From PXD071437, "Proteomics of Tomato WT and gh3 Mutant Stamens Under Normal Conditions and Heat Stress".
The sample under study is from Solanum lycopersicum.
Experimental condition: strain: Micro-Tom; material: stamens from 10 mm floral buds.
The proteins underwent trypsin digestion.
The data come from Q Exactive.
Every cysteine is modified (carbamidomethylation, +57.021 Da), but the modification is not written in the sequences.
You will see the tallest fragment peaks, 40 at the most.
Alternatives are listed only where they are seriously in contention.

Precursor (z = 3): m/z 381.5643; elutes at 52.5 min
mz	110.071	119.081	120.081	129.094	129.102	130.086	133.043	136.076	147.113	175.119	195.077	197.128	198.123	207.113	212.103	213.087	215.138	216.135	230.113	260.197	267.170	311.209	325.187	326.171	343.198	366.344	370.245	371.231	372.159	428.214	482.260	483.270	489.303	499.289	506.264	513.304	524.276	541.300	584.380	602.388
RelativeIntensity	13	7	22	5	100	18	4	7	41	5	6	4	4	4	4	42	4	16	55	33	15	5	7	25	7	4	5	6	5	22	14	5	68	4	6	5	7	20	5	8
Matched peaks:
mz,ion
129.102,y1-H2O
130.086,y1-NH3
147.113,y1
198.123,b2-H2O
216.135,b2
260.197,y2
325.187,int LTQ-H2O
326.171,int PDL
343.198,int LTQ
370.245,y3-H2O
371.231,y3-NH3
428.214,b4
489.303,y4
513.304,a5
524.276,b5-NH3
541.300,b5
584.380,y5-H2O
602.388,y5
Ranked matches: {"SKPDLLTQLK": 0.99}
Mass error: +0.3 ppm; Bond coverage: 6 of 9; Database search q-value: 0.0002; From protein: 60S ribosomal protein L35 (LOC101256286, A0A3Q7HH44); Protein positions: 13-22; Species: Solanum lycopersicum; Residues the ladder does not order: S1-K2, P3-D4, T7-Q8